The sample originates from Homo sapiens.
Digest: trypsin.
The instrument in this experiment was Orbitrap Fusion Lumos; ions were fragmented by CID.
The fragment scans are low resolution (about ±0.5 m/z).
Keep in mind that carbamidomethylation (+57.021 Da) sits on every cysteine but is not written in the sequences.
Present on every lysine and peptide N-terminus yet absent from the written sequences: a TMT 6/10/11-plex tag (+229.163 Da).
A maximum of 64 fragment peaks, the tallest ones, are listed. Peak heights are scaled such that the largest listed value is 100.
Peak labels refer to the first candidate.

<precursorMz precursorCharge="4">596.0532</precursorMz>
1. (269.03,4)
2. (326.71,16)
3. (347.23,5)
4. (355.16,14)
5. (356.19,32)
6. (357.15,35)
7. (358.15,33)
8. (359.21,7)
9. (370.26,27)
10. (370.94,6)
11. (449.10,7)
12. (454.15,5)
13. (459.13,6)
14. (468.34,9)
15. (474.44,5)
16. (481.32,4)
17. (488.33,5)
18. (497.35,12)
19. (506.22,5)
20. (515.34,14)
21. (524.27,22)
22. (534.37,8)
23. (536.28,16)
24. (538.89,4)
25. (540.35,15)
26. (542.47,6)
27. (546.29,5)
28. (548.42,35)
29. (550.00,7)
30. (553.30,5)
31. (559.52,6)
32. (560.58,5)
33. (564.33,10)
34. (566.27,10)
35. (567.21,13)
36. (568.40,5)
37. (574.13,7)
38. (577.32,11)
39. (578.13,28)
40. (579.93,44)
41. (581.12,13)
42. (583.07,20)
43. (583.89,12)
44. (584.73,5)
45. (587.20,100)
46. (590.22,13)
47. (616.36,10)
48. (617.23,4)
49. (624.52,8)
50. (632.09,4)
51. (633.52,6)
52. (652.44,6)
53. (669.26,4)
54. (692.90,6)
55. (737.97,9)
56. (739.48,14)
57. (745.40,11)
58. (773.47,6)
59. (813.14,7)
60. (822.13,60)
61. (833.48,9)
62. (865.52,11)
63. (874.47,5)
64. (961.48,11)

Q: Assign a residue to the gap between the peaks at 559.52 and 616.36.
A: The residue mass of glycine (G) is 57.02, which matches the gap of 56.84.

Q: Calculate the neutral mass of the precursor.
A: Applying (m/z − 1.00728) × 4 yields 2380.184 Da.

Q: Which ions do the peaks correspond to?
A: 488.33 is y4; 559.52 is y5; 616.36 is y6; 745.40 is y7; 874.47 is y8; 961.48 is y9; 550.00 is y10++; 737.97 is y14++; 773.47 is y15++; 822.13 is y16++; 865.52 is y17++; 515.34 is b3; 652.44 is b4; 326.71 is b4++; 739.48 is b5; 370.26 is b5++; 497.35 is b3-H2O; 583.07 is b10-H2O++; 548.42 is b9++ or y16+++; 617.23 is y6 M+1

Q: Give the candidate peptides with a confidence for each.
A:
1. TLAHSPATSSTHSEEGAEAIR 99%

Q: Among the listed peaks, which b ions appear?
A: b3, b4 and b5.

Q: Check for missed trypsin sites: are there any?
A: It has none.

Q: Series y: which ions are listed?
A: y4, y5, y6, y7, y8, y9, y10, y14, y15, y16 and y17.

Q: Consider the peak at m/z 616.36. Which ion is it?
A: m/z 616.36 is due to y6, that is, the last 6 residues (GAEAIR), charge 1+.